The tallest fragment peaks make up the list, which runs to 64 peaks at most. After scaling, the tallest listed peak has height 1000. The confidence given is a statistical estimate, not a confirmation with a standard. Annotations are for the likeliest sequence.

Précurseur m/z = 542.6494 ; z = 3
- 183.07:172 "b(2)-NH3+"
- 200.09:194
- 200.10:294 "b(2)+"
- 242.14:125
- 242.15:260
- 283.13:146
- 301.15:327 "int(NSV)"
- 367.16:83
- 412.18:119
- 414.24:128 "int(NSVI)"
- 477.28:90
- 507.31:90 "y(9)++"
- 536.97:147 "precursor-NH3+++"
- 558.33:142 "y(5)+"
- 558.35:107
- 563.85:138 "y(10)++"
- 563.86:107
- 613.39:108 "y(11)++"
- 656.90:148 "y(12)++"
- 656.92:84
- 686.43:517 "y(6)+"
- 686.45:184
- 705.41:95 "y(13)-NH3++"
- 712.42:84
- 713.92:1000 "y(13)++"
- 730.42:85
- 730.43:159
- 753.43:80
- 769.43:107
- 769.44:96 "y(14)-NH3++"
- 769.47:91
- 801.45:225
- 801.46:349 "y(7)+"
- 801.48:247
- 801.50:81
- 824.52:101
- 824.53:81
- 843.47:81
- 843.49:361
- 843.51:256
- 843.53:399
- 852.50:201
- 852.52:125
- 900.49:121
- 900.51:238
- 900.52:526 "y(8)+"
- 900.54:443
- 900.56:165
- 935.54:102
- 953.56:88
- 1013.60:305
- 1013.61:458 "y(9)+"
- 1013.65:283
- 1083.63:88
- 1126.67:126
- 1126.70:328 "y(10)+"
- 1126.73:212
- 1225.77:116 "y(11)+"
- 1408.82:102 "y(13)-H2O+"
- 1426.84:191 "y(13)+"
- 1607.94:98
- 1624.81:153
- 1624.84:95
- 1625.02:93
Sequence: AQNSVIIVDKNGRLV
Reliability: 99%
Close rivals: none
Modified residues: none
Calculated mass: 1624.9261 Da
Error: +0.2 ppm
Matched intensity: 44%
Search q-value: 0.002
Order not fixed by the main ion series: A1-Q2, N11-V15

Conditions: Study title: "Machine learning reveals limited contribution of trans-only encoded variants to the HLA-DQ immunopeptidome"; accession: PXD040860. Sample organism: Homo sapiens. Experimental condition: run type: fraction series; strain: IHW09060; material: HLA-homozygous B lymphoblastoid cells; medium: RPMI with 15% fetal bovine serum and sodium pyruvate; extract: HLA-DQ-bound peptides (SPVL3 antibody affinity eluate); fraction: RP-HPLC fraction 20. Enzyme field: none; sample not digested. The instrument used was TripleTOF 5600.